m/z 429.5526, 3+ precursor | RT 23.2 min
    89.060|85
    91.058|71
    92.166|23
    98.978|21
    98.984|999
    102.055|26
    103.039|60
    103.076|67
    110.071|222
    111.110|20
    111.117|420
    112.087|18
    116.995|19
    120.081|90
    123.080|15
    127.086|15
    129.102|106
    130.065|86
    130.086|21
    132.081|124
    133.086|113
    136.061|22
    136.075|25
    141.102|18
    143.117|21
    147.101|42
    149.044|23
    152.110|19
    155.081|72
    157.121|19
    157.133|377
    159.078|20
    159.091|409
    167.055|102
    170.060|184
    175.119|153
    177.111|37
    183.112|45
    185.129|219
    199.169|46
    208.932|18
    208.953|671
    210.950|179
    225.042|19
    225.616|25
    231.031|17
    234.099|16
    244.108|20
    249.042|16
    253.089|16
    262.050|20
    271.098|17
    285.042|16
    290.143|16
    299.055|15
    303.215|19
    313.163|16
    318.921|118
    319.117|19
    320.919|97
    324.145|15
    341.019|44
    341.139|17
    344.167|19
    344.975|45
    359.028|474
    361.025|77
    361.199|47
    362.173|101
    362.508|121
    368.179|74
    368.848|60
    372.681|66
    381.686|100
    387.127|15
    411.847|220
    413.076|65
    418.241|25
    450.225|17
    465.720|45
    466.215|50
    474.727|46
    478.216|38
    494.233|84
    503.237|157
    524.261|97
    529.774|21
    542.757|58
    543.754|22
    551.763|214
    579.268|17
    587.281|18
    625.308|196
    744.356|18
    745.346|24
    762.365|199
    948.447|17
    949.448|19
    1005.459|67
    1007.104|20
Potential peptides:
1) IAPGWHTYWR, very high
Formula: C63H83N17O13
Error: +0.3 ppm
Backbone bonds with an ion: 9 of 9
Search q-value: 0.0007
Protein: Thiol:disulfide interchange protein DsbD (CCNA_00217, A0A0H3C693)
Protein positions: 59-68
Organism: Caulobacter vibrioides
Order not shown by the fragments: none
Fragment matches: 110.071 imm H, 112.087 imm R-17, 136.075 imm Y, 157.133 a(2), 159.091 imm W, 175.119 y(1), 185.129 b(2), 313.163 y(4)(2+), 344.167 y(2)-17, 361.199 y(2), 368.179 y(8)(3+), 372.681 y(5)-18(2+), 381.686 y(5)(2+), 465.720 y(6)-18(2+), 466.215 y(6)-17(2+), 474.727 y(6)(2+), 478.216 internal PGWH, 494.233 y(7)-18(2+), 503.237 y(7)(2+), 524.261 y(3), 542.757 y(8)-18(2+), 551.763 y(8)(2+), 579.268 internal PGWHT, 587.281 y(9)(2+), 625.308 y(4), 744.356 y(5)-18, 745.346 y(5)-17, 762.365 y(5), 948.447 y(6), 949.448 y(6) isotope, 1005.459 y(7)

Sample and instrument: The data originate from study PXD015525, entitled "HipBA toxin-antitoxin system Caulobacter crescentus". This one is from Caulobacter vibrioides NA1000. The peptides result from digestion with trypsin. The fragmentation method was HCD, and the measurements were made on Q Exactive.